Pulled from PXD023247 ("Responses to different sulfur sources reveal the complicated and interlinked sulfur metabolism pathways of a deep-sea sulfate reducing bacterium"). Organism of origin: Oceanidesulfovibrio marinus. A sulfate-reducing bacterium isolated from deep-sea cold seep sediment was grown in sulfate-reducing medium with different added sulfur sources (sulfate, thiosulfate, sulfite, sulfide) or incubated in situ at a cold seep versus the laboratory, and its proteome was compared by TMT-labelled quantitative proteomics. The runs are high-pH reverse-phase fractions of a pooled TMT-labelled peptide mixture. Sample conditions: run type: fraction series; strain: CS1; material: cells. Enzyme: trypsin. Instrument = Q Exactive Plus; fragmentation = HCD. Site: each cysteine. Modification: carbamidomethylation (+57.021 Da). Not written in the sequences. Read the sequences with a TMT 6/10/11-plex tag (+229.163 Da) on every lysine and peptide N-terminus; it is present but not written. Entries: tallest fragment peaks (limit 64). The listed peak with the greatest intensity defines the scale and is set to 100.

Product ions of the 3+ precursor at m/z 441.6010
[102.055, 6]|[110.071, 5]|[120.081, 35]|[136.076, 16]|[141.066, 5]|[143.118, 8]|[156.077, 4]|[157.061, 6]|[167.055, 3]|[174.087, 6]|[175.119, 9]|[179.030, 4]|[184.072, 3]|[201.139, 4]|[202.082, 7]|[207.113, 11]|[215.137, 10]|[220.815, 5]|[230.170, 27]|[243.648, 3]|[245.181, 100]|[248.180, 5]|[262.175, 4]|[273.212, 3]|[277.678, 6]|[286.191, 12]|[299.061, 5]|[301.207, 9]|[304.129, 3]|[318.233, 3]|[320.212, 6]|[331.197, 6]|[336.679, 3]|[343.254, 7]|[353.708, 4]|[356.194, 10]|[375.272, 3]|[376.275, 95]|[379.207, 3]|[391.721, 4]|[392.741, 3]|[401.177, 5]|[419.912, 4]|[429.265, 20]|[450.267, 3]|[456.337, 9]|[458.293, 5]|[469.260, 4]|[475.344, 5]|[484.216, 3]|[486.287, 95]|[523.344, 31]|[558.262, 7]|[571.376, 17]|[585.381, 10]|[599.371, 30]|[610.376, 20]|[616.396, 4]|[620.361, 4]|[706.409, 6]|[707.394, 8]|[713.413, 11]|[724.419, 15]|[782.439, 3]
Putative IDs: {"AQGINSFK": "99%"}
Theoretical neutral mass: 1321.7760 Da
Mass error: +3.9 ppm
Share of listed intensity explained: 58%
Observed mass: 1321.781 Da
Stretches of unproven order: none
Ion assignments: {"376.28": "y1", "486.29": "b3", "120.08": "imm. F", "523.34": "y2", "599.37": "b4", "230.17": "tag ion", "610.38": "y3", "429.27": "b2", "571.38": "a4", "724.42": "y4", "713.41": "b5", "301.21": "b1", "707.39": "y4-17", "202.08": "internal-NS", "706.41": "y4-18", "174.09": "internal-NS-28", "458.29": "a3", "469.26": "b3-17", "262.18": "y2^2", "353.71": "y4-18^2", "273.21": "a1", "184.07": "internal-NS-18", "782.44": "b6-18"}